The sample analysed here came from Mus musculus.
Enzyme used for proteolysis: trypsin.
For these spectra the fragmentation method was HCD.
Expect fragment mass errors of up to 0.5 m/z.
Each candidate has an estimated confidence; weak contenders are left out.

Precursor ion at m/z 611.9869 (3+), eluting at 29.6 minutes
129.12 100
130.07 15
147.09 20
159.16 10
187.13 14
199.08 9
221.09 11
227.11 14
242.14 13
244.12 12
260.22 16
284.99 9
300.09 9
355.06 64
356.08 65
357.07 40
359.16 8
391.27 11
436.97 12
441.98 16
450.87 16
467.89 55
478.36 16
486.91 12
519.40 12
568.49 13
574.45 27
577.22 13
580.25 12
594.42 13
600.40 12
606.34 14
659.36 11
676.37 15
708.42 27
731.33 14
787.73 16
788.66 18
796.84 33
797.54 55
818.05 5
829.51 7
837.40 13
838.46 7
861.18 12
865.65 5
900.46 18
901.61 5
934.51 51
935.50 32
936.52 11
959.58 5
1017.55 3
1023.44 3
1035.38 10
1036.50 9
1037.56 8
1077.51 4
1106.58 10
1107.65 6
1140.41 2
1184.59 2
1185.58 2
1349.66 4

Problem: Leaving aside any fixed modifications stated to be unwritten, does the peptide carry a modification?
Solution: The answer is no.

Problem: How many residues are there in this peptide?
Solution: Number of residues: 16.

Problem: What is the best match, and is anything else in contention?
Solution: LKDQDKATPEMVSMLK
Confidence in the match: 99%

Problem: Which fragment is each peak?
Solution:
129.12 y1-H2O
147.09 y1
242.14 b2
260.22 y2
355.06 y6++
391.27 y3
441.98 b8-H2O++
450.87 b8++ or y12+++
467.89 y8++
478.36 y4
574.45 y15+++
577.22 y5
600.40 b5
606.34 precursor-H2O+++
708.42 y6
796.84 y14++
837.40 y7
838.46 y7 iso1
861.18 y15++
900.46 b8
901.61 b8 iso1
934.51 y8
935.50 y8 iso1
1017.55 y9-H2O
1106.58 y10
1107.65 y10 iso1
1349.66 y12

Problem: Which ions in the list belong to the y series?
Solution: y1, y2, y3, y4, y5, y6, y7, y8, y10, y12, y14 and y15.

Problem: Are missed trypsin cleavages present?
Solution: The count is 2, after K2 and K6.